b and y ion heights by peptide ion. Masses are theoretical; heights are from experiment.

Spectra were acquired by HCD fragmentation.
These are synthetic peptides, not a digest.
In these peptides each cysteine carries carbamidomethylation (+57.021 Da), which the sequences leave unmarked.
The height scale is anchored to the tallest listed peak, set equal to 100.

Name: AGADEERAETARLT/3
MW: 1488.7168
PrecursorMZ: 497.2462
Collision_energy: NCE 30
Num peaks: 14
120.066 1 y1
129.066 18 b2
200.103 4 b3
315.130 2 b4
459.262 5 y8 2+
460.288 2 y4
523.783 18 y9 2+
561.336 6 y5
588.304 29 y10 2+
645.818 64 y11 2+
681.336 59 y12 2+
690.378 1 y6
709.847 100 y13 2+
761.415 2 y7

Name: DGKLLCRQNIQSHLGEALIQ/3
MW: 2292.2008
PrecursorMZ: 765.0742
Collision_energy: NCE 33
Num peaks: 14
147.076 97 y1
260.160 18 y2
301.151 6 b3
414.235 11 b4
527.319 5 b5
707.367 9 b12 2+
775.896 45 b13 2+
832.438 33 b14 2+
860.949 9 b15 2+
925.471 57 b16 2+
960.989 100 b17 2+
1017.531 51 b18 2+
1074.073 6 b19 2+
1198.636 6 b10

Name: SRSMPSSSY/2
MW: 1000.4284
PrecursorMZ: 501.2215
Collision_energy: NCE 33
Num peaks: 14
182.081 100 y1
244.140 6 b2
269.113 61 y2
280.136 4 b5 2+
323.652 3 b6 2+
331.172 13 b3
356.145 3 y3
367.169 3 b7 2+
462.213 76 b4
540.230 23 y5
559.266 4 b5
646.298 43 b6
733.330 52 b7
820.362 38 b8

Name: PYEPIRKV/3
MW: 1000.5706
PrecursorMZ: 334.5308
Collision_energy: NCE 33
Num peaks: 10
118.086 3 y1
246.181 6 y2
261.123 12 b2
306.713 21 y5 2+
390.166 9 b3
402.282 19 y3
487.219 2 b4
515.366 23 y4
612.419 100 y5
741.462 9 y6

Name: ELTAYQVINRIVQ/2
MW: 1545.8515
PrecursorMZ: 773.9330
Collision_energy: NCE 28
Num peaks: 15
147.076 100 y1
243.134 40 b2
246.145 73 y2
344.182 22 b3
415.219 18 b4
515.330 13 y4
578.282 15 b5
594.822 24 b10 2+
629.373 45 y5
706.341 13 b6
742.457 95 y6
805.409 12 b7
841.525 70 y7
969.584 74 y8
1132.647 27 y9

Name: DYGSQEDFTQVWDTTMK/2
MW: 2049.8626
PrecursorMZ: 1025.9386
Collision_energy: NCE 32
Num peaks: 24
147.113 15 y1
278.153 20 y2
279.098 47 b2
336.119 39 b3
379.201 28 y3
423.151 14 b4
480.249 49 y4
551.210 6 b5
595.276 57 y5
680.252 10 b6
781.355 100 y6
795.279 5 b7
880.423 43 y7
942.348 4 b8
1008.482 23 y8
1043.395 3 b9
1109.530 45 y9
1256.598 22 y10
1270.522 2 b11
1371.625 34 y11
1500.667 25 y12
1628.726 4 y13
1715.758 2 y14
1772.780 4 y15

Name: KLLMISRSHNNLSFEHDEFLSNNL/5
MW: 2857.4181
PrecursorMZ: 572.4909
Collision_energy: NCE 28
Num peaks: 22
132.102 30 y1
242.186 6 b2
246.145 9 y2
355.270 5 b3
394.225 6 b10 3+
432.240 19 b11 3+
469.934 8 b12 3+
498.945 2 b13 3+
533.813 6 b9 2+
590.835 4 b10 2+
636.668 5 b16 3+
647.856 11 b11 2+
675.011 18 b17 3+
704.398 5 b12 2+
707.372 4 y6
718.025 100 b18 3+
767.048 100 b19 3+
804.742 9 b20 3+
833.753 8 b21 3+
871.767 4 b22 3+
885.970 5 b15 2+
1076.534 4 b18 2+

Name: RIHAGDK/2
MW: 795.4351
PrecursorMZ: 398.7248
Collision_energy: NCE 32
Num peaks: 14
147.113 88 y1
239.648 16 b4 2+
262.140 25 y2
268.159 34 b5 2+
270.192 14 b2
319.161 32 y3
325.672 48 b6 2+
390.198 40 y4
407.251 65 b3
478.288 17 b4
527.257 10 y5
535.310 36 b5
640.341 7 y6
650.337 100 b6

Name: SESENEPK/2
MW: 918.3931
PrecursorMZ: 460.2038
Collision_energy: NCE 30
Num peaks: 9
147.113 12 y1
217.082 43 b2
244.166 57 y2
304.114 3 b3
373.208 2 y3
487.251 14 y4
616.294 8 y5
703.326 100 y6
832.368 3 y7

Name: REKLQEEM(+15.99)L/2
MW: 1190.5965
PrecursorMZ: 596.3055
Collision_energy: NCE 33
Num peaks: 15
132.102 10 y1
279.137 60 y2
286.151 21 b2
328.198 4 b5 2+
392.719 15 b6 2+
408.180 6 y3
414.246 31 b3
457.241 56 b7 2+
527.330 38 b4
530.758 58 b8 2+
655.389 73 b5
665.281 4 y5
784.431 69 b6
913.474 100 b7
1060.509 8 b8